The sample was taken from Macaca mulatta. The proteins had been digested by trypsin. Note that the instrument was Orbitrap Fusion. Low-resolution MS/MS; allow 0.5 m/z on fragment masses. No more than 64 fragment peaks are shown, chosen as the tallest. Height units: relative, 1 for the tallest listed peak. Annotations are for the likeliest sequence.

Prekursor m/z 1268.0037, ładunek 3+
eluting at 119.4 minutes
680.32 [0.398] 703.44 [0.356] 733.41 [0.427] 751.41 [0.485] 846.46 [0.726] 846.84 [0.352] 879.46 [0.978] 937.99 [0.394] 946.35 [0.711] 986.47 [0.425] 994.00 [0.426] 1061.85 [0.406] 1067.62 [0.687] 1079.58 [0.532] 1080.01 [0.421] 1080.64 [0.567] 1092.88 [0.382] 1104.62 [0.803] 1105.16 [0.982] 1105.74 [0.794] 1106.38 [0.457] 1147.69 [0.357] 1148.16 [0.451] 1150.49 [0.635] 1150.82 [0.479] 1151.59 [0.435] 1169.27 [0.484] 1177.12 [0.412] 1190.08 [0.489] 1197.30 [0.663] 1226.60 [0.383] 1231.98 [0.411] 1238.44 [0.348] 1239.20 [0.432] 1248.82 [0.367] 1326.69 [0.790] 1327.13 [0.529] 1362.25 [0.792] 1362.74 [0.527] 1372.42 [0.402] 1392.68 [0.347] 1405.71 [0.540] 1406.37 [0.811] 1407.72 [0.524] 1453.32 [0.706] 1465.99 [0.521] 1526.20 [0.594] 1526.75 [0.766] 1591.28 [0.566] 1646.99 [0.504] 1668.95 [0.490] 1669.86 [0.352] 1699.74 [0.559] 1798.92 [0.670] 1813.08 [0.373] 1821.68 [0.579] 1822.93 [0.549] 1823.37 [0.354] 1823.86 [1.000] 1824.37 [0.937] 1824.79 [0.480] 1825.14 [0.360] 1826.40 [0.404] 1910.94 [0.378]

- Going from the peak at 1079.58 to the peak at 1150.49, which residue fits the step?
  The observed gap, 70.91, agrees with the residue mass of alanine (A), 71.04.

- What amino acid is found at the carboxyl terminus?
  Arginine, i.e. R.

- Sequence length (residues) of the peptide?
  The peptide has 30 residues.

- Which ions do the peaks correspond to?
  680.32 → y6
751.41 → y7
879.46 → y8
1079.58 → y10
1150.49 → y11
1407.72 → y14
1668.95 → y16
1910.94 → y18
1169.27 → y22²⁺
1699.74 → y29²⁺
703.44 → b4
846.46 → b10²⁺
1067.62 → b14²⁺
1147.69 → b15²⁺
1226.60 → b17²⁺
1326.69 → b19²⁺
1362.25 → b20²⁺
1405.71 → b21²⁺
1526.75 → b23²⁺
1646.99 → b26²⁺
1669.86 → y16 13C

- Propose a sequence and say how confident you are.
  {"[TMTpro]-VEGLLGC[Carbamidomethyl]K[TMTpro]PEVTIEC[Carbamidomethyl]TGAEASIQAGIYATR": "very strong, 99%"}

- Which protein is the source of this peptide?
  Sorbitol dehydrogenase (SORD, F6XVN0), residues 236 to 265.

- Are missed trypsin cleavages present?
  None.

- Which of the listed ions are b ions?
  b4, b10, b14, b15, b17, b19, b20, b21, b23 and b26.

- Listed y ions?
  y6, y7, y8, y10, y11, y14, y16, y18, y22 and y29.